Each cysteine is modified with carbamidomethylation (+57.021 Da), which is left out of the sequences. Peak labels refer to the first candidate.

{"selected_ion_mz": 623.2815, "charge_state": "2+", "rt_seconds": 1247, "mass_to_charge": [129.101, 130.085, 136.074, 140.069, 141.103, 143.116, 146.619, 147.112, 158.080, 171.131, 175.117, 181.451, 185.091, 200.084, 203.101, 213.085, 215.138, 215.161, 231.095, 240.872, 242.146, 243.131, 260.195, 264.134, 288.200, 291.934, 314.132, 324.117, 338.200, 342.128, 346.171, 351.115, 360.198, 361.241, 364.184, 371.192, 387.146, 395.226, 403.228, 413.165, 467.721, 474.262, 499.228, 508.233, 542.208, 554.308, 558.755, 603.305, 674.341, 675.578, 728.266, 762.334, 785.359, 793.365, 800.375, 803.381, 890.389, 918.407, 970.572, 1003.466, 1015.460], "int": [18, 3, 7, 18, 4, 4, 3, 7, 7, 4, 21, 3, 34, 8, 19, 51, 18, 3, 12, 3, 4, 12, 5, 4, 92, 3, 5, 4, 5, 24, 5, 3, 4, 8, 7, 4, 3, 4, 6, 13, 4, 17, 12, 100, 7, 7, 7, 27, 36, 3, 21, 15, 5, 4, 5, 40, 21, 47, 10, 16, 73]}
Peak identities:
175.117,y1 +R
288.200,y2 +I
403.228,y3 +D
474.262,y4 +A
603.305,y5 +E
674.341,y6 +A
803.381,y7 +E
918.407,y8 +D
1015.460,y9 +P
508.233,y9^2+
558.755,y10^2+ +T
231.095,b2 +ET
499.228,y9-18^2+
213.085,b2-18
203.101,a2
314.132,int. TPD
324.117,int. PDE-18
342.128,int. PDE
387.146,int. AEAD
413.165,int. PDEA
542.208,int. PDEAE
Sequence: ETPDEAEADIR (near certain)
Calculated monoisotopic mass: 1244.5521 Da; Error: -2.9 ppm; Matched intensity: 66%; Backbone bonds with an ion: 10 of 10; Precursor neutral mass: 1244.548 Da; Residues the ladder does not order: none

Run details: The digestion used trypsin. Setup: Orbitrap Exploris 480, HCD.